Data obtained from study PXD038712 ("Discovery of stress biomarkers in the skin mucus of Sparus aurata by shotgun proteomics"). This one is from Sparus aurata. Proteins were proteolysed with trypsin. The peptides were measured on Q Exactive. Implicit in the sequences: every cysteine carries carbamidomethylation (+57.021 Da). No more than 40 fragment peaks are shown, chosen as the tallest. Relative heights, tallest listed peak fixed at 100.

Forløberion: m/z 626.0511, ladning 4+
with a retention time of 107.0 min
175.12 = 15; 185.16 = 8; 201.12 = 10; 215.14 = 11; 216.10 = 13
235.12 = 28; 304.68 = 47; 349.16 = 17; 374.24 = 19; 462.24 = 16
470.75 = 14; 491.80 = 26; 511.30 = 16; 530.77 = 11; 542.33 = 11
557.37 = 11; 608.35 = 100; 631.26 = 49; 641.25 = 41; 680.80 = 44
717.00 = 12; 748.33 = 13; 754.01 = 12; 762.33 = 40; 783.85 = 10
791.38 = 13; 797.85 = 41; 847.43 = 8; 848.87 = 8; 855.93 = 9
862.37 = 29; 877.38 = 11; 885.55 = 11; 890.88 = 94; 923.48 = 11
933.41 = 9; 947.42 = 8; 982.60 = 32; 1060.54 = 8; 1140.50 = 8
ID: [Gln->pyro-Glu]-QREEDYRWDVYAEGIPHNIK
Probability: 99%
PTMs: cyclisation to pyroglutamate on the N-terminus
Elemental formula: C112H161N31O35
Monoisotopic mass: 2500.1771 Da
Backbone bonds with an ion: 10 of 19
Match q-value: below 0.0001
Precursor neutral mass: 2500.175 Da
Order not fixed by the main ion series: Q1-D5, Y6-D9, N18-K20
Fragment ions: 235.12 (internal PH); 304.68 (y5(2+)); 349.16 (internal PHN); 374.24 (y3); 462.24 (internal IPHN); 511.30 (y4); 608.35 (y5); 631.26 (b9(2+)); 641.25 (b5); 680.80 (b10(2+)); 762.33 (b11(2+)); 797.85 (b12(2+)); 862.37 (b13(2+)); 890.88 (b14(2+)); 947.42 (b15(2+))